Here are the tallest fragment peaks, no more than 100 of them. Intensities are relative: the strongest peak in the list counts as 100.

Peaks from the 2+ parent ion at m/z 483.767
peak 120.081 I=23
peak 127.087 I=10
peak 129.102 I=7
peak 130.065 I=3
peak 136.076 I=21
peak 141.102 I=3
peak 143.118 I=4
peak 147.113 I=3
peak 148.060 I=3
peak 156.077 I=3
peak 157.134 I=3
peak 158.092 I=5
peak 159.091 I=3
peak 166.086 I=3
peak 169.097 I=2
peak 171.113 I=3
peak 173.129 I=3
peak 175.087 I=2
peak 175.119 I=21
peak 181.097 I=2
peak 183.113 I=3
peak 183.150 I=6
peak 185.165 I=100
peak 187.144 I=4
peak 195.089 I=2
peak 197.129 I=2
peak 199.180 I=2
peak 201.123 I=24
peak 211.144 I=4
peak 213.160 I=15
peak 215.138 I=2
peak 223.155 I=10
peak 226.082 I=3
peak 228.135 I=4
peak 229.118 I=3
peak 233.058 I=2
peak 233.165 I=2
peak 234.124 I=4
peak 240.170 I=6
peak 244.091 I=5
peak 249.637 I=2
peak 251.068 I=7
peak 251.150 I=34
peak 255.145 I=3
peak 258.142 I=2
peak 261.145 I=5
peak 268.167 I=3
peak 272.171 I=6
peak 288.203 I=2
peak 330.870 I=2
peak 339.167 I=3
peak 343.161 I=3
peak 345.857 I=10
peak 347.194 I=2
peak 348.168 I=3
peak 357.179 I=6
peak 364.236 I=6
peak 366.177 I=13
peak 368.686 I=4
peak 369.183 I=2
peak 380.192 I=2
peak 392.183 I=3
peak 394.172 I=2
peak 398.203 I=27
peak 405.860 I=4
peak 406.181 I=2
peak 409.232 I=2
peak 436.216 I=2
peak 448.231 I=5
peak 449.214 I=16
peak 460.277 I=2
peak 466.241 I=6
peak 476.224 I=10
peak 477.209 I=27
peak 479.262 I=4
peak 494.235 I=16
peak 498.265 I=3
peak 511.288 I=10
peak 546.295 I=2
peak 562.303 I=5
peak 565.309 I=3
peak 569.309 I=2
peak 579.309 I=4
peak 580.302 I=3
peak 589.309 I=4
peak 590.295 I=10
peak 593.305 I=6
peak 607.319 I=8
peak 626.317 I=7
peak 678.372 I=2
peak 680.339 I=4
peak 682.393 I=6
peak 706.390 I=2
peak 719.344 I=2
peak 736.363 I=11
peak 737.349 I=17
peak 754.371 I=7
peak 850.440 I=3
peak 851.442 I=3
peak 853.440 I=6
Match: LVQDLHLE
How sure: very strong
Also possible: none
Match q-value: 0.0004; Taxon: Salpingoeca rosetta; Measured neutral mass: 965.519 Da
Identified fragments: y1 (148.060) | y2 (261.145) | y3 (398.203) | y4 (511.288) | y5 (626.317) | y6 (754.371) | y7 (853.440) | b2 (213.160) | b6 (706.390) | y3-H2O (380.192) | y6-H2O (736.363) | y6-NH3 (737.349) | y6-H2O++ (368.686) | a2 (185.165) | internal-VQD (343.161) | internal-QDL (357.179) | internal-LHL (364.236) | internal-DLH (366.177) | internal-DLHL (479.262) | internal-QDLH (494.235)

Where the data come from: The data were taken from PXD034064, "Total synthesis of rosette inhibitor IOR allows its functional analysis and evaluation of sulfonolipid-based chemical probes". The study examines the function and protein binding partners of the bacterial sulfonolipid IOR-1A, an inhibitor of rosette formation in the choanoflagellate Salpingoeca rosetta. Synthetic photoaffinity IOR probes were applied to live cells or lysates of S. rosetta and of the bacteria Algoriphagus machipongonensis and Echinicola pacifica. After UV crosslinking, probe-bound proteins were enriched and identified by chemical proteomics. The digesting enzyme was trypsin.